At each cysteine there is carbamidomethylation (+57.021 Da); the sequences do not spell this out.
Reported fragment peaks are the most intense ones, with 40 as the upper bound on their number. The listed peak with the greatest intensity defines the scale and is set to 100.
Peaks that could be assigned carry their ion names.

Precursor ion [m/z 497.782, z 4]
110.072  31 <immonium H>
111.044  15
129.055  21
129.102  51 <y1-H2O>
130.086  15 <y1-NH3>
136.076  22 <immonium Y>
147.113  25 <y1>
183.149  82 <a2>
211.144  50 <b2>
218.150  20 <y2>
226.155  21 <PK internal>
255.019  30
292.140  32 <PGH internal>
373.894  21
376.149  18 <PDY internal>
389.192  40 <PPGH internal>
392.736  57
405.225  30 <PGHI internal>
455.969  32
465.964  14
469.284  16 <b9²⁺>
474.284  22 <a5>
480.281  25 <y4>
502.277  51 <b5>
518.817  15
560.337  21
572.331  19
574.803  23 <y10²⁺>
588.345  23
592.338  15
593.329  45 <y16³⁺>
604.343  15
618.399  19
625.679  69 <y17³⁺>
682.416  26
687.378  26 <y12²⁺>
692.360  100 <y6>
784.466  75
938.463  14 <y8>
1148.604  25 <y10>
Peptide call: IPPGHIPKPIVM[Oxidation]PDYVAK [high]
Mods: oxidation on M12; Molecular formula: C94H150N22O23S; Calculated mass: 1987.0965 Da; Explained intensity: 67%; Taxon: Homo sapiens; Neutral mass: 1987.099 Da

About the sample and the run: The sample analysed here came from Homo sapiens. Precursors were fragmented using HCD.